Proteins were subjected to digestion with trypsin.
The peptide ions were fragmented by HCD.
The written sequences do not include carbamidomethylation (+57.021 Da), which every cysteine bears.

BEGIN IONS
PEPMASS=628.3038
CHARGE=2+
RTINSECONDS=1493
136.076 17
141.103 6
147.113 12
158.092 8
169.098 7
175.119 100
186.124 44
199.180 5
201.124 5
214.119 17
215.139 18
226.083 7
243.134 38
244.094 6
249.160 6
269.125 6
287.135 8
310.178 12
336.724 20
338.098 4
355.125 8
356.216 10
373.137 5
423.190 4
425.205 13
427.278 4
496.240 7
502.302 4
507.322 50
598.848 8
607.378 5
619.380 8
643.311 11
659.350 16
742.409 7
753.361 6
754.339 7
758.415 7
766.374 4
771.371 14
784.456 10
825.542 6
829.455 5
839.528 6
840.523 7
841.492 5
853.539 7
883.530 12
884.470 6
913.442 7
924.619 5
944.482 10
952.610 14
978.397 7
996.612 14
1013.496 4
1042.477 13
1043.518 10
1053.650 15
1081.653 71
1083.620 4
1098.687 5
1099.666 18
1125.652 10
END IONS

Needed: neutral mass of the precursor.
Multiplying (m/z − 1.00728) by 2 gives a neutral mass of 1254.593 Da.

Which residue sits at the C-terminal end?
K (lysine).

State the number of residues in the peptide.
10 residues.

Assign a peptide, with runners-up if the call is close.
NVEFNNIYDK [0.99]

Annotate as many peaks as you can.
186.12 a2
214.12 b2
136.08 imm. Y
425.21 y3
1042.48 y8
147.11 y1
913.44 y7
766.37 y6

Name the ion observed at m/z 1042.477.
mz=1042.477; ion=y8; description=the last 8 residues (EFNNIYDK), charge 1+